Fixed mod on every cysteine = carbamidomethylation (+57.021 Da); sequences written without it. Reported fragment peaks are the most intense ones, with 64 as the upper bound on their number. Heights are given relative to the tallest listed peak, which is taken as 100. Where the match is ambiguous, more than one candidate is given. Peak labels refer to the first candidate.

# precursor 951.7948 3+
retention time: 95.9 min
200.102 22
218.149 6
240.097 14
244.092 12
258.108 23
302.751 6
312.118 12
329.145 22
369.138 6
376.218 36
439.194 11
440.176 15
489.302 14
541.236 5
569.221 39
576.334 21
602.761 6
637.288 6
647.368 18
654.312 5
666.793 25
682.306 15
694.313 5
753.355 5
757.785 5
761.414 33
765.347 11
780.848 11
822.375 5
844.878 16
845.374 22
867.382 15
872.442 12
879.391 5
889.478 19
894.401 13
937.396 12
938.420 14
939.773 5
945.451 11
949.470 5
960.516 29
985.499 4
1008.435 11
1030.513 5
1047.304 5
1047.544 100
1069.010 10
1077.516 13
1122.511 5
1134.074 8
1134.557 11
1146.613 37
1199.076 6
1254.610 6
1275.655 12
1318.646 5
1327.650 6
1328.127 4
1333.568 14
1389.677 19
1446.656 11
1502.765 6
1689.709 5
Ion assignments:
218.149 → y2
376.218 → y4
489.302 → y5
576.334 → y6
647.368 → y7
761.414 → y8
889.478 → y9
960.516 → y10
1047.544 → y11
1146.613 → y12
1275.655 → y13
1389.677 → y14
1502.765 → y15
1077.516 → y21 2+
1134.074 → y22 2+
200.102 → b2
329.145 → b3
872.442 → y9-NH3
1030.513 → y11-NH3
1069.010 → y21-NH3 2+
312.118 → b3-NH3
439.194 → b4-H2O
440.176 → b4-NH3
569.221 → b5-NH3
682.306 → b6-NH3
867.382 → b8-H2O
938.420 → b9-H2O
602.761 → b11-H2O 2+
1333.568 → b12-NH3
666.793 → b12-H2O 2+
1446.656 → b13-NH3
780.848 → b14-NH3 2+
1689.709 → b15-NH3
844.878 → b15-H2O 2+
845.374 → b15-NH3 2+
894.401 → b16-H2O 2+
945.451 → parent-H2O 3+
240.097 → internal EQ-H2O
244.092 → internal NE
258.108 → internal EQ
Putative IDs:
1. QAEQELADAHEQLNEVSAQNASISAAK via the M+1 peak 80%
2. QAEQELADAHEQ[+0.9840]LNEVSAQNASISAAK 10%
The 1 Da shift has two readings: isotope or deamidation.

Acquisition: Species: Drosophila melanogaster. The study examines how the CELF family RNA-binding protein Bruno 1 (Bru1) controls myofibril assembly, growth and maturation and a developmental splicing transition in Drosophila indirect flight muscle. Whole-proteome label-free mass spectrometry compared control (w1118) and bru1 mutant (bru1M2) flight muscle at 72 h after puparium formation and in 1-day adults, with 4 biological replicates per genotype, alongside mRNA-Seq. Experimental condition: material: flight muscle. The proteins were cleaved with trypsin. Instrument: Q Exactive HF; fragmentation: HCD.